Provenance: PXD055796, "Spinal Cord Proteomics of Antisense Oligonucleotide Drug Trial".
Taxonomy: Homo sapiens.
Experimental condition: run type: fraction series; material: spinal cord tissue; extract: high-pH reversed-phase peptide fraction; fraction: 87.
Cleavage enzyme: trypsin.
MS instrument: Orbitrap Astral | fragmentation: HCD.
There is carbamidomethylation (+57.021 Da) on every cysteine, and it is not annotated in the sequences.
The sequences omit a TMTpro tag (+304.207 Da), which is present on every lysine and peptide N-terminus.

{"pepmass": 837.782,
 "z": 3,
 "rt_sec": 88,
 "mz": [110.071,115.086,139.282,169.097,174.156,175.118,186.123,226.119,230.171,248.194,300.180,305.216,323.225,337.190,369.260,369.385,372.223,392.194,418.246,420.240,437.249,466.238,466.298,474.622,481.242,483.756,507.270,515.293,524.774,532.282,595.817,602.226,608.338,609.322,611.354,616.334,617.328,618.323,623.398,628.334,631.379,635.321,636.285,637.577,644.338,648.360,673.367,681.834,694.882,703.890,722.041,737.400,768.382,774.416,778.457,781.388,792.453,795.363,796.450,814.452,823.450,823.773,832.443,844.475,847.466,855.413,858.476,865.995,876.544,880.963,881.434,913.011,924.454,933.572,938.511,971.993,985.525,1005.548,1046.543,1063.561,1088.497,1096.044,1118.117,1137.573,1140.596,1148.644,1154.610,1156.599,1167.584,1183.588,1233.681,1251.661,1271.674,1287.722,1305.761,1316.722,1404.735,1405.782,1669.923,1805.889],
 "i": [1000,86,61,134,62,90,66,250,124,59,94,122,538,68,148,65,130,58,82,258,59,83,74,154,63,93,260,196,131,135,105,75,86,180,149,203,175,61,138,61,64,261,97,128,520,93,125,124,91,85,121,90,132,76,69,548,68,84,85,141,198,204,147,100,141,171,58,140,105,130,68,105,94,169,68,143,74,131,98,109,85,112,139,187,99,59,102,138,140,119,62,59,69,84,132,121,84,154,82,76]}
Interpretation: DSHHPAR(+0.98)TAHYGSLPQK (prob. 80%)
Observed mass: 2510.324 Da
Labelled peaks: [(110.071, "immonium H"), (781.388, "b4"), (644.338, "b3"), (635.321, "internal PAR(+0.98)TAH"), (507.270, "b2"), (420.240, "b1"), (616.334, "a3"), (933.572, "y6"), (1405.782, "y10"), (865.995, "y13++"), (876.544, "y5"), (1046.543, "y16++"), (694.882, "y10-NH3++"), (608.338, "y8-H2O++"), (1287.722, "y9-NH3"), (466.238, "b6-H2O++"), (1233.681, "y8")]